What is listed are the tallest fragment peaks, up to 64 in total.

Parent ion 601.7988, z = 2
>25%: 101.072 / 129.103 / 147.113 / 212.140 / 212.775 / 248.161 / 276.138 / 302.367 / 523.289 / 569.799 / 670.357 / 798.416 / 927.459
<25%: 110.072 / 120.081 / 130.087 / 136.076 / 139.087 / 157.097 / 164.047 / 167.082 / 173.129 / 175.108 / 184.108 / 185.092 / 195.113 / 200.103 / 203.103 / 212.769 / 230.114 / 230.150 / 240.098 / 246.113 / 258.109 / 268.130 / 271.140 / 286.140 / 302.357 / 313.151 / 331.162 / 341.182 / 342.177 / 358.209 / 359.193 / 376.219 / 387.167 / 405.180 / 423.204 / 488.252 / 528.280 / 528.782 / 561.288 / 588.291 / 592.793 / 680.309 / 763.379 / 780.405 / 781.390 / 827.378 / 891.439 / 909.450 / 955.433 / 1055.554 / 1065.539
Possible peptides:
* M(ox)KEQFFQTK (confidence 99%)
Elemental formula: C54H83N13O16S
Monoisotopic mass: 1201.5801 Da
Matched intensity: 74%
Bonds covered: 8 of 8
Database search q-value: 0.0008
Precursor neutral mass: 1201.583 Da
Order not shown by the fragments: none
Explained peaks: 101.072 -> Imm-Q; 120.081 -> Imm-F; 129.103 -> y1-H2O; 130.087 -> y1-NH3; 147.113 -> y1; 212.140 -> b2-CH4SO; 230.114 -> internal-QT; 230.150 -> y2-H2O; 240.098 -> internal-EQ-H2O; 248.161 -> y2; 258.109 -> internal-EQ; 276.138 -> b2; 341.182 -> b3-CH4SO; 358.209 -> y3-H2O; 359.193 -> y3-NH3; 376.219 -> y3; 387.167 -> b3-H2O; 405.180 -> b3; 423.204 -> internal-QFF; 523.289 -> y4; 528.280 -> y8(2+); 528.782 -> y8(2+) 13C; 569.799 -> prec-CH4SO(2+); 592.793 -> prec-H2O(2+); 670.357 -> y5; 680.309 -> b5; 763.379 -> b6-CH4SO; 780.405 -> y6-H2O; 781.390 -> y6-NH3; 798.416 -> y6; 827.378 -> b6; 891.439 -> b7-CH4SO; 909.450 -> y7-H2O; 927.459 -> y7; 955.433 -> b7; 1055.554 -> y8

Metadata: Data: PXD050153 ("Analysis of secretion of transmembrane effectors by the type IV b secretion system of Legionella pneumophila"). Species sampled: Legionella pneumophila. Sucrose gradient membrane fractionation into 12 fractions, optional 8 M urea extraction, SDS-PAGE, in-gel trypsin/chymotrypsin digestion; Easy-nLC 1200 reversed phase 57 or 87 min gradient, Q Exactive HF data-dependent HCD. Digestion enzyme: trypsin. For these spectra the fragmentation method was HCD.